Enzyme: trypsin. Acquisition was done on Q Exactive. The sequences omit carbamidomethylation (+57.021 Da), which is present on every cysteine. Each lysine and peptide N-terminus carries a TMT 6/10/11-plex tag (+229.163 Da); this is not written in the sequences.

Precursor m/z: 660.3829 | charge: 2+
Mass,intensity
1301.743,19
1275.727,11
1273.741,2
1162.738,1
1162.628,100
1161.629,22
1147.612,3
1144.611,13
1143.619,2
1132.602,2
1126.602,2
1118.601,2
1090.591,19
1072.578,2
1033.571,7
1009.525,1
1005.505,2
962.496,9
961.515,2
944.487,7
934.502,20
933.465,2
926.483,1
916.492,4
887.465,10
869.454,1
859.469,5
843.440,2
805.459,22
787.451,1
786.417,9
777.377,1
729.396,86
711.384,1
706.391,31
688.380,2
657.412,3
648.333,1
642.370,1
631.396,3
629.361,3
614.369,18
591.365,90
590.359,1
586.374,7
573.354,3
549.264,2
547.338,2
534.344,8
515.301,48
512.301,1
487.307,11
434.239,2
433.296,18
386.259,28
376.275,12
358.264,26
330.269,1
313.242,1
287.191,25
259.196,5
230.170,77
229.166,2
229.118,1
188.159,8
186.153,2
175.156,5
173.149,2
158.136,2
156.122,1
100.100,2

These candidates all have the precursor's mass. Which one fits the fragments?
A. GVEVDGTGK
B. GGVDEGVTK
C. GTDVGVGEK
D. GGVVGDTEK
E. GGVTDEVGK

A. Number of matched b and y ions: 16 for A, 5 for B, 4 for C, 4 for D and 6 for E.

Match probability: 0.99
Annotation: 229.12 is int VE | 230.17 is whole tag | 259.20 is a1 | 287.19 is b1 | 358.26 is a2 | 376.28 is y1 | 386.26 is b2 | 433.30 is y2 | 487.31 is a3 | 515.30 is b3 | 534.34 is y3 | 573.35 is y4-H2O | 586.37 is a4 | 591.37 is y4 | 614.37 is b4 | 688.38 is y5-H2O | 706.39 is y5 | 711.38 is b5-H2O | 729.40 is b5 | 786.42 is b6 | 787.45 is y6-H2O | 805.46 is y6 | 859.47 is a7 | 869.45 is b7-H2O | 887.47 is b7 | 916.49 is y7-H2O | 926.48 is b8-H2O | 934.50 is y7 | 944.49 is b8 | 1033.57 is y8